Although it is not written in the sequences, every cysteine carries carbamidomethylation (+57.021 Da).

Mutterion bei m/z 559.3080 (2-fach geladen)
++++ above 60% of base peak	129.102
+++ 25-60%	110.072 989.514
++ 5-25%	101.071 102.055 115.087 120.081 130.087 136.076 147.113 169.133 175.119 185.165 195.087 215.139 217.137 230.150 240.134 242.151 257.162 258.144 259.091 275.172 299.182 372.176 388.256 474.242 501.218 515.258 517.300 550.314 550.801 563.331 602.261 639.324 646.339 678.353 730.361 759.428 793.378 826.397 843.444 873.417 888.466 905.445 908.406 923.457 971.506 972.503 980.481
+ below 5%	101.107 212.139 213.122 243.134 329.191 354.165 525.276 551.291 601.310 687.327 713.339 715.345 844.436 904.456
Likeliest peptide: KTELEELQK
Assignment confidence: 99%
Modifications: none | Precursor mass error: -1.1 ppm | Share of listed intensity explained: 57% | Bonds covered: 8 of 8 | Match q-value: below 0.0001 | Source protein: Glucosidase 2 subunit beta (DPMN_056755, A0A9D4CV50) | Measured neutral mass: 1116.601 Da
Annotation:
* 129.102 = y1-H2O
* 989.514 = y8
* 147.113 = y1
* 888.466 = y7
* 130.087 = y1-NH3
* 258.144 = y2-NH3
* 101.071 = immonium Q
* 730.361 = b6
* 759.428 = y6
* 550.801 = precursor-NH3(2+)
* 517.300 = y4
* 275.172 = y2
* 646.339 = y5
* 843.444 = b7
* 257.162 = y2-H2O
* 972.503 = b8 M+1
* 388.256 = y3
* 372.176 = internal ELE
* 102.055 = immonium E
* 971.506 = b8
* 230.150 = b2
* 501.218 = internal ELEE
* 713.339 = b6-NH3
* 101.107 = a1
* 212.139 = b2-H2O
* 213.122 = b2-NH3
* 354.165 = internal ELE-H2O
* 601.310 = b5

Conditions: The material is from Dreissena rostriformis bugensis. Sample details: material: digestive gland. The peptides result from digestion with trypsin. Measured on Q Exactive HF-X.